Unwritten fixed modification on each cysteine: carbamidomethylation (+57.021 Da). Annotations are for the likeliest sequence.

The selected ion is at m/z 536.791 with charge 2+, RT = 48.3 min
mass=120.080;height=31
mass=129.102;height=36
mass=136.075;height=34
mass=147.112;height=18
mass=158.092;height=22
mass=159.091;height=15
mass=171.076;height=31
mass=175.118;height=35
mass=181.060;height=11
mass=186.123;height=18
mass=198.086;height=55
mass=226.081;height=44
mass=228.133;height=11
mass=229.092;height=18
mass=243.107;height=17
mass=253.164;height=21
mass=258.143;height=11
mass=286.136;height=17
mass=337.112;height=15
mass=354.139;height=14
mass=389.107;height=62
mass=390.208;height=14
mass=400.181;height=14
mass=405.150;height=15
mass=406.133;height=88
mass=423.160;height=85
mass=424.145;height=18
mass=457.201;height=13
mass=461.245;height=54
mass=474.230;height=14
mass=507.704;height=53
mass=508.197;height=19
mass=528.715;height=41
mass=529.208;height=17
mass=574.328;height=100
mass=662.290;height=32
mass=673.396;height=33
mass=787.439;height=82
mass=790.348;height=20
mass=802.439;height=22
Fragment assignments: 175.118 is y1 +R | 390.208 is y3 +SQ | 461.245 is y4 +A | 574.328 is y5 +I | 673.396 is y6 +V | 787.439 is y7 +N | 286.136 is b3 +N(+0.98)GI | 400.181 is b4 +N | 158.092 is y1-NH3 | 258.143 is a3
Proposed sequence: N(+0.98)GINVIASQR, probability 0.95
Matched intensity: 30%; Backbone bonds with an ion: 6 of 9; Species: Mus musculus; Measured neutral mass: 1071.567 Da; Stretches of unproven order: N1-I3, S8-Q9

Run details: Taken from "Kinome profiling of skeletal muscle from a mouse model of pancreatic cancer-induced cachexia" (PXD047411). The material is from Mus musculus. Sample details: strain: C57BL/6J; material: quadriceps muscle; extract: multiplexed kinase inhibitor bead enrichment. The peptides come from proteins digested with trypsin. The measurements used Q Exactive HF as the mass spectrometer and HCD for fragmentation.